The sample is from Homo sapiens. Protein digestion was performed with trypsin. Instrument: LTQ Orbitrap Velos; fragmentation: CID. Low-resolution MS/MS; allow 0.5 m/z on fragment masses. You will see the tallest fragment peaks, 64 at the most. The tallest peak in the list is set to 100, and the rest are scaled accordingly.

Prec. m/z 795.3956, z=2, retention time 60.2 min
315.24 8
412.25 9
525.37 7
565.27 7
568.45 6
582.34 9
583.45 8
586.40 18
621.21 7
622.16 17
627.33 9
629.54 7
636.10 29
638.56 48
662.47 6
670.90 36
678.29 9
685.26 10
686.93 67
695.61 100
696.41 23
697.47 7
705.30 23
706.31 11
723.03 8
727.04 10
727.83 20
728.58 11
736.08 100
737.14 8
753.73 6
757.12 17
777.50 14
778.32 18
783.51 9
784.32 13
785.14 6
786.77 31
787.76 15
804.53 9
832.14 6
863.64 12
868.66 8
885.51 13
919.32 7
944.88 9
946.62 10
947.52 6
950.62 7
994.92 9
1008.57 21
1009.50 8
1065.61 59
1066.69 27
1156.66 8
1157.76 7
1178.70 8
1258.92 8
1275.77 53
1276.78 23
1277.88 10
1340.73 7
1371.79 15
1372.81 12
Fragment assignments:
- 315.24: b3
- 412.25: b4
- 525.37: b5
- 565.27: b6-NH3
- 568.45: y5
- 582.34: b6
- 622.16: b12^2
- 629.54: y12-H2O^2
- 638.56: y12^2
- 695.61: y13^2
- 705.30: y6
- 706.31: y6+i
- 736.08: b14^2
- 786.77: prec-H2O^2
- 804.53: y7
- 885.51: b9
- 1008.57: y9
- 1009.50: y9+i
- 1065.61: y10
- 1066.69: y10+i
- 1178.70: y11
- 1275.77: y12
- 1276.78: y12+i
- 1371.79: b13
- 1372.81: b13+i
Ranked matches:
1) SINPLGGFVHYGEVT (0.99)
Chemical formula: C73H108N18O22 | Calculated monoisotopic mass: 1588.7886 Da | Matched intensity: 56% | Bonds covered: 11 of 14 | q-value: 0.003 | Protein match: Large ribosomal subunit protein uL3 (RPL3, P39023) | Species: Homo sapiens | Observed mass: 1588.777 Da | Specificity: one end was not made by the enzyme